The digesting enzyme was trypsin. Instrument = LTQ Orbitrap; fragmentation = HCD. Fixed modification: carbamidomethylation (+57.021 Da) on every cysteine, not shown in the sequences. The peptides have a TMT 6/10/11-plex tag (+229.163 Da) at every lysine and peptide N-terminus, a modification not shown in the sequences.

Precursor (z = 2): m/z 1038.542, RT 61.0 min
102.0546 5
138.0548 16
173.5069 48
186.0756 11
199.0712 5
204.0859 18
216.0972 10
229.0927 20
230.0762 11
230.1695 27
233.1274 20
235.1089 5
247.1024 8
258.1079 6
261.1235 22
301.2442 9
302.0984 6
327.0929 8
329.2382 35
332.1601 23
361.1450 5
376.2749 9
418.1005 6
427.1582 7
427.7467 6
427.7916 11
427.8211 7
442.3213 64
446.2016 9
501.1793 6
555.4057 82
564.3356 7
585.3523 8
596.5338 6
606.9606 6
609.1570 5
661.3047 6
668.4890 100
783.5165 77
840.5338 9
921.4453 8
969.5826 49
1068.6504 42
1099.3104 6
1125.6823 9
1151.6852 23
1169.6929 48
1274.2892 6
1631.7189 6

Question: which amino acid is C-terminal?
N, asparagine.

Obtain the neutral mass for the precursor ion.
Neutral mass = 2 × (m/z − 1.00728) = 2075.069 Da.

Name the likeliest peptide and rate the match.
VLLLDGEVTPYANTNNN
ID confidence: 0.99

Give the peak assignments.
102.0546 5 imm(E)
138.0548 16 none
173.5069 48 none
186.0756 11 none
199.0712 5 none
204.0859 18 none
216.0972 10 int NT
229.0927 20 y2-H2O+
230.0762 11 y2-NH3+
230.1695 27 whole tag
233.1274 20 int PY-CO
235.1089 5 int YA
247.1024 8 y2+
258.1079 6 none
261.1235 22 int PY
301.2442 9 a1+
302.0984 6 int DGE
327.0929 8 none
329.2382 35 b1+
332.1601 23 int PYA
361.1450 5 y3+
376.2749 9 none
418.1005 6 none
427.1582 7 none
427.7467 6 none
427.7916 11 none
427.8211 7 none
442.3213 64 b2+
446.2016 9 int PYAN
501.1793 6 none
555.4057 82 b3+
564.3356 7 none
585.3523 8 none
596.5338 6 none
606.9606 6 none
609.1570 5 none
661.3047 6 none
668.4890 100 b4+
783.5165 77 b5+
840.5338 9 b6+
921.4453 8 none
969.5826 49 b7+
1068.6504 42 b8+
1099.3104 6 none
1125.6823 9 none
1151.6852 23 b9-H2O+
1169.6929 48 b9+
1274.2892 6 none
1631.7189 6 none

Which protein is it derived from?
Plasma membrane calcium-transporting ATPase 4 (ATP2B4, P23634), residues 1202 to 1218.

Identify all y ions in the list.
y2 and y3.